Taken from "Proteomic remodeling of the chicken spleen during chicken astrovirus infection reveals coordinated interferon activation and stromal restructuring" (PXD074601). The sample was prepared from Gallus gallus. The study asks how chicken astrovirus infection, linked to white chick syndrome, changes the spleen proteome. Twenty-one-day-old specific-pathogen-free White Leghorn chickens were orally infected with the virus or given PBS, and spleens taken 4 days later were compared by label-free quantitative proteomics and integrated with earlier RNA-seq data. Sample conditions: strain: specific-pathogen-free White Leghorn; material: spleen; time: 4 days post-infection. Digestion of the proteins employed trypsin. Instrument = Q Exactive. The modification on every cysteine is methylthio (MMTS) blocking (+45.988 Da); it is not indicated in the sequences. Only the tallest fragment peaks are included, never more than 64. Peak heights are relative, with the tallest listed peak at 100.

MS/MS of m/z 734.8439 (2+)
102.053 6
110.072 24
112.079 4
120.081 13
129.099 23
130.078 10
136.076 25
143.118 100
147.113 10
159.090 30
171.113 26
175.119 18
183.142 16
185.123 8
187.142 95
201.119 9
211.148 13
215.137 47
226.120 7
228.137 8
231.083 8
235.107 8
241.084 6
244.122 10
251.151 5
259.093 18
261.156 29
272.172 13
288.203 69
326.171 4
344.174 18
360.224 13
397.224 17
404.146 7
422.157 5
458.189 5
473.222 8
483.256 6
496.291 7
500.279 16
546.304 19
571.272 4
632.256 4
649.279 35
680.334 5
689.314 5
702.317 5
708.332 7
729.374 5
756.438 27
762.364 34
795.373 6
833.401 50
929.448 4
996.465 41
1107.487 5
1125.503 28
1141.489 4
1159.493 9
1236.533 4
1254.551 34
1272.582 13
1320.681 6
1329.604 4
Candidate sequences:
  TLEEYAICPDLR	confident
Molecular formula: C63H101N15O21S2 | Theoretical neutral mass: 1467.6738 Da | Explained intensity: 50% | From protein: Phosphoglucomutase 5 (PGM5, A0A8V0YJR4) | Measured neutral mass: 1467.673 Da | Residues the ladder does not order: T1-L2, P9-D10
Peak assignments:
ion	m/z
Y immonium	136.076
y1	175.119
a2	187.142
b2	215.137
internal YA	235.107
internal EE	259.093
y2	288.203
b3-H2O	326.171
internal EEY-H2O	404.146
internal EEY	422.157
b4	473.222
y4-NH3	483.256
y4	500.279
y5-NH3	632.256
y5	649.279
b6-H2O	689.314
y6	762.364
y7	833.401
y8	996.465
y9-H2O	1107.487
y9	1125.503
y10-H2O	1236.533
y10	1254.551
Further peaks fit a co-eluting peptide: AVDDLNLHSYSNLPIWVNK, charge 3, m/z 733.38; its peaks: y1 147.113, b2 171.113, y2 261.156, y3 360.224, y4 546.304, y6 756.438, b12 1329.604